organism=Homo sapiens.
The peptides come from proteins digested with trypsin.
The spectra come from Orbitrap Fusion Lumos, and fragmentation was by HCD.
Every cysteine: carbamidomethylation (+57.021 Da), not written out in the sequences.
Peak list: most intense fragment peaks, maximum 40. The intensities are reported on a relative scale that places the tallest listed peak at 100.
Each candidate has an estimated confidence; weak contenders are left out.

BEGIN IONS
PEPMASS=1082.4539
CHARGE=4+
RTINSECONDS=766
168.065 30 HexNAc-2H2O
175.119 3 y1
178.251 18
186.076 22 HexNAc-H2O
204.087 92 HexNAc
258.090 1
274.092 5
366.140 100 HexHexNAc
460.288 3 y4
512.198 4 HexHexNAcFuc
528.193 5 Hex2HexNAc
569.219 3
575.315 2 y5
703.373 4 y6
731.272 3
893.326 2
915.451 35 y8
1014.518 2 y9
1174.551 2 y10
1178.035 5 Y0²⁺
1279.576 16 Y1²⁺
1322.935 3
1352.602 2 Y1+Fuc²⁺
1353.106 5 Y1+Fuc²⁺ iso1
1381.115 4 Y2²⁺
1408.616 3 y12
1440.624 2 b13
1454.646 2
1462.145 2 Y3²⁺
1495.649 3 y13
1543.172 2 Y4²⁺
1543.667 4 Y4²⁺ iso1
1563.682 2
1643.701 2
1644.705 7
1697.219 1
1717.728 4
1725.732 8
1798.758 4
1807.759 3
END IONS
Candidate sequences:
1. GLTFQQN[Glycan:HexNAc5Hex5Fuc1]ASSM[Oxidation]CVPDQDTAIR, strong, 90%
Modifications: an N-glycan of composition HexNAc5Hex5Fuc1 on N7 and oxidation on M11
Theoretical neutral mass: 4325.7820 Da
Mass error: +1.0 ppm
Cleavages seen: 9 of 20
Measured neutral mass: 4325.786 Da
Order not fixed by the main ion series: G1-A8, S10-M11, P14-D15, T18-I20